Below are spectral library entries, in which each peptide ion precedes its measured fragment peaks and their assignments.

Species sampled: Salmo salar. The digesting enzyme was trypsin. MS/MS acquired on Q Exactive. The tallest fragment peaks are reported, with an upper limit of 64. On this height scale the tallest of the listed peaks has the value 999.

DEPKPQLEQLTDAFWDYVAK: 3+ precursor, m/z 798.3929
159.091,209 W immonium
181.061,231
197.128,97 LT-H2O internal
199.071,141
215.139,91 LT internal
217.081,999 a2+
226.154,710 PK internal
240.097,116
245.076,561 b2+
279.096,96 DY internal
288.117,148 TDA internal
302.113,188 WD internal
317.218,244 y3+
334.149,97
339.203,221 PQL internal
347.200,100
371.189,103 QLE internal
378.164,161 DYV internal
407.189,62
411.229,259
431.193,149
447.222,126
449.181,274 FWD internal
465.176,237 WDY internal
468.242,259 PQLE internal
480.281,497 y4+
520.217,96 DAFW internal
536.352,79
564.349,364 PKPQL internal
567.291,79
575.811,122
594.251,105
595.309,374 y5+
596.306,387 PQLEQ internal
612.242,82 FWDY internal
635.256,67
665.396,72
675.384,61
683.283,101
693.392,543 PKPQLE internal
696.337,55
709.384,100 PQLEQL internal
710.419,100
781.388,711 y6+
803.439,55
804.425,100
808.416,170 b7+
821.450,686
899.361,64
925.453,68
928.455,611 y7+
934.532,136
937.459,286 b8+
954.472,67
999.491,405 y8+
1048.502,66
1065.519,350 b9+
1114.518,433 y9+
1150.603,85
1215.570,500 y10+
1218.577,51
1310.651,58
1328.647,134 y11+
1439.682,55 y12-NH3+
Probability: 0.99